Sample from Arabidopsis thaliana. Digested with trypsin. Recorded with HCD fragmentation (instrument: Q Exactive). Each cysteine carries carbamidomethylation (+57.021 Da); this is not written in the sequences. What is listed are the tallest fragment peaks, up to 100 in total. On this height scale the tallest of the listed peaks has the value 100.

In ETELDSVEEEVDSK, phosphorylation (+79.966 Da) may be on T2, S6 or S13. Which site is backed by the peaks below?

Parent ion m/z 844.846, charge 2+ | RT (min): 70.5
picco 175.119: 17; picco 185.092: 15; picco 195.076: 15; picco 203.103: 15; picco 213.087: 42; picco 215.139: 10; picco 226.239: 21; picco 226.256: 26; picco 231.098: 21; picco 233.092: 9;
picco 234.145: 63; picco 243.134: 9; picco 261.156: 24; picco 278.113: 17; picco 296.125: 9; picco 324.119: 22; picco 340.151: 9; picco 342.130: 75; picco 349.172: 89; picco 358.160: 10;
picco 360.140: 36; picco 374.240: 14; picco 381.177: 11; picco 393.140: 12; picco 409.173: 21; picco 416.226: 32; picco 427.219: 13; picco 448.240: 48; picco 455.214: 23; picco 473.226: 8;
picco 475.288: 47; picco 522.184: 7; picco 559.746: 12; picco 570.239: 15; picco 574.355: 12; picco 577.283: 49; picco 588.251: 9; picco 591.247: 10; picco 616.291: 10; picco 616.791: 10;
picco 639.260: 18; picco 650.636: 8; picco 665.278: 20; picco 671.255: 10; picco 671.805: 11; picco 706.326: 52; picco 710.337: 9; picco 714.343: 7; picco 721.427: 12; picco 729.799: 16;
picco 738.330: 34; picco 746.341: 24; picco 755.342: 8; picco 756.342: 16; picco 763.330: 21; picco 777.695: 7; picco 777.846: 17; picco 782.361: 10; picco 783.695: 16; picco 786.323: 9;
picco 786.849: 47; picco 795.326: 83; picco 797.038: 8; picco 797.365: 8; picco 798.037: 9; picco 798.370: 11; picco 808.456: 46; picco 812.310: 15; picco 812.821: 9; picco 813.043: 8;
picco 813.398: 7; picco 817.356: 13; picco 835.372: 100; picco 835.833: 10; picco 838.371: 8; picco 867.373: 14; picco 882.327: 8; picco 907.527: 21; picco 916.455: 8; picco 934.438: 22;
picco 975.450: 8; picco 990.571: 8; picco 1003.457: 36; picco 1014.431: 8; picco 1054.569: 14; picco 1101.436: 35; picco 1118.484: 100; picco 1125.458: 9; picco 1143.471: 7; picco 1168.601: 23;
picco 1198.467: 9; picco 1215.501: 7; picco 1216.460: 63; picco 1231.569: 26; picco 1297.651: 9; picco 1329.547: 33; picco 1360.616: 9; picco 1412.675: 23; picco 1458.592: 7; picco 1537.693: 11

The site is S6, that is, ETELDS(ph)VEEEVDSK. Placement on S6 fits b3 at 360.140, y9 at 1101.436 and y10 at 1216.460; placement on T2 does not. The assignment to S6 agrees with y2 at 234.145, y3 at 349.172 and y7 at 835.372, while the assignment to S13 does not.

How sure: confident
Fragment assignments: y2 234.15, y3 349.17, y4 448.24, y5 577.28, y6 706.33, y7 835.37, y8 934.44, y9 1101.44, y10 1216.46, y11 1329.55, y11++ 665.28, y12 1458.59, y12++ 729.80, b2 231.10, b3 360.14, b4 473.23, b5 588.25, y7-H2O 817.36, y9-H3PO4 1003.46, y10-H3PO4 1118.48, y10-H3PO4++ 559.75, y11-H3PO4 1231.57, y11-H3PO4++ 616.29, y12-H3PO4 1360.62, b2-H2O 213.09, b3-H2O 342.13, b4-H2O 455.21, b5-H2O 570.24, b7-H3PO4 756.34, b9-H3PO4 1014.43, b10-H3PO4 1143.47, a2 203.10, parent-H2O++ 835.83, EL-CO internal 215.14, EL internal 243.13, ELD-H2O internal 340.15, ELD internal 358.16, y11-H3PO4++ isotope 616.79
Further peaks fit a co-eluting peptide: YNDENM(ox)VSFVTLNK (2+), giving y2 261.16, b2 278.11, y3 374.24, b3 393.14, y4 475.29, b4 522.18, y5 574.36, y6 721.43, y7 808.46, b7 882.33, y8 907.53, y10 1168.60, b10 1215.50, y11 1297.65, y12 1412.68